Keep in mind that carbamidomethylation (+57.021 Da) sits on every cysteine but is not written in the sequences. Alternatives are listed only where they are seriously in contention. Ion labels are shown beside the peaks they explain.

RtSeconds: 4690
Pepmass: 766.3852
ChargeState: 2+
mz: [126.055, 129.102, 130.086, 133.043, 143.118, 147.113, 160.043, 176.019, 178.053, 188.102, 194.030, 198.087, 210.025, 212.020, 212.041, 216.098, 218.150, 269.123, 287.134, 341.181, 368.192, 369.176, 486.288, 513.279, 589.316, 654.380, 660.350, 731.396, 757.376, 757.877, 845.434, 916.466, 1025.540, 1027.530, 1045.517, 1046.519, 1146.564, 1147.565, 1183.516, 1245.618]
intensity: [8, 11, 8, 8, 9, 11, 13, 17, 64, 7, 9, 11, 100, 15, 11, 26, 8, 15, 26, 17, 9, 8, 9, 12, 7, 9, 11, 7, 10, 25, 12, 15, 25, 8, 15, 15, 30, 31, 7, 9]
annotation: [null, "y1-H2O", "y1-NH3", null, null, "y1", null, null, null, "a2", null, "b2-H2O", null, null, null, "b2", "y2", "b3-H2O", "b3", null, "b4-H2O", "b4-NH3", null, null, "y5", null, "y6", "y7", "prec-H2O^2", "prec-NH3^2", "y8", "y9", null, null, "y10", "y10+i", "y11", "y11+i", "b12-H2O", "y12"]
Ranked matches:
1) QSAVTEANAAEELAK	99%
Mass error: +2.1 ppm
Intensity explained: 50%
Bonds covered: 11 of 14
Organism: Drosophila melanogaster
Precursor neutral mass: 1530.756 Da
Order taken from the database: Q1-S2, E11-L13

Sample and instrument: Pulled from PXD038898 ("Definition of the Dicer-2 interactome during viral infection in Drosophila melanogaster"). The sample under study is from Drosophila melanogaster. The study maps in vivo protein partners of Dicer-2 in adult fruit flies by anti-GFP immunoprecipitation and mass spectrometry. Dicer-2 null flies complemented with wild-type, helicase-mutant or RNase III-mutant GFP::Dicer-2 were compared with control lines (wild-type and GFP-expressing) after mock (TRIS) or Drosophila C virus injection, in triplicate. The digesting enzyme was trypsin. The instrument used was Q Exactive.